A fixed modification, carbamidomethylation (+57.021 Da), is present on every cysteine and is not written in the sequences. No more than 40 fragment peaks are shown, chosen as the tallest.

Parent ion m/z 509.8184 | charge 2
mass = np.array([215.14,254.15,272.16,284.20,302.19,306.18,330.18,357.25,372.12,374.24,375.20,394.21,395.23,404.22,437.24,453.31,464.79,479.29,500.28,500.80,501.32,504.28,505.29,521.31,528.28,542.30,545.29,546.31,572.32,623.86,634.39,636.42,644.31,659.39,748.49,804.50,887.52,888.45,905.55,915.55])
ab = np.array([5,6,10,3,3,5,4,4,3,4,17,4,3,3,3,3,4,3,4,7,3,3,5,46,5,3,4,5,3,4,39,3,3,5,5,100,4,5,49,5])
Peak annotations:
| m/z | ion |
|---|---|
| 215.14 | b2 |
| 254.15 | b3-18 |
| 272.16 | b3 |
| 374.24 | y3 |
| 375.20 | int IFN |
| 500.80 | p-18^2 |
| 504.28 | y4-17 |
| 521.31 | y4 |
| 634.39 | y5 |
| 804.50 | y7 |
| 887.52 | y8-18 |
| 905.55 | y8 |
Shortlist:
1. LTGLIFNLK, probability 99%
Mods: none | Elemental formula: C49H83N11O12 | Calculated mass: 1017.6223 Da | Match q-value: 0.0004 | Neutral mass: 1017.622 Da

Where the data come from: organism=Flavobacterium johnsoniae. Protein digestion was performed with trypsin. What were the spectra measured on? timsTOF Pro.